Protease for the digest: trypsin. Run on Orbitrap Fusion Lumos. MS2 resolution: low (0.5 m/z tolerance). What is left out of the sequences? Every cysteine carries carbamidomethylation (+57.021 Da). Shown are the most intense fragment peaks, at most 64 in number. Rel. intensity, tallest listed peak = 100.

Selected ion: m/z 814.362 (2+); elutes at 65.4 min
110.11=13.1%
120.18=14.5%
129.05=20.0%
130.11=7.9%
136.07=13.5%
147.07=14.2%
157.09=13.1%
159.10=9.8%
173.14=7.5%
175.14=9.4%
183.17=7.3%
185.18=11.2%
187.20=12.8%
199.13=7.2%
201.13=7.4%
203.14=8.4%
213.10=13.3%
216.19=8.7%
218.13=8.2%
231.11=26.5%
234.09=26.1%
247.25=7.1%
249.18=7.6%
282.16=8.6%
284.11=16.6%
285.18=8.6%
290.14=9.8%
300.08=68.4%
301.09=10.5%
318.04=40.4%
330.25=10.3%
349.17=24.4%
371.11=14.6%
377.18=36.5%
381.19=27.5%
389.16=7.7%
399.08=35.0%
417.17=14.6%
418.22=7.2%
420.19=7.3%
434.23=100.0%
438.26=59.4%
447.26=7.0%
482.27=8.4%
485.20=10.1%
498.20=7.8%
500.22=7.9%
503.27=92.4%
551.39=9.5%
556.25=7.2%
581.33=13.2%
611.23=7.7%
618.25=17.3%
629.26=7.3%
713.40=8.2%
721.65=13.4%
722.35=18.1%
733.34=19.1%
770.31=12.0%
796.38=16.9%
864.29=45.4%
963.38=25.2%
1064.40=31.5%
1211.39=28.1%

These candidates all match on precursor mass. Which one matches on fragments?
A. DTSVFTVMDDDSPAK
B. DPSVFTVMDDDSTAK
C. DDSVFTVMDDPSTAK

Choice C (DDSVFTVMDDPSTAK).

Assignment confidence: 0.99
Matched peaks: 147.07 is y1 | 218.13 is y2 | 503.27 is y5 | 618.25 is y6 | 733.34 is y7 | 864.29 is y8 | 963.38 is y9 | 482.27 is y9(2+) | 1064.40 is y10 | 1211.39 is y11 | 231.11 is b2 | 318.04 is b3 | 417.17 is b4 | 129.05 is y1-H2O | 201.13 is y2-NH3 | 485.20 is y5-H2O | 213.10 is b2-H2O | 300.08 is b3-H2O | 399.08 is b4-H2O | 203.14 is a2 | 290.14 is a3 | 120.18 is immonium F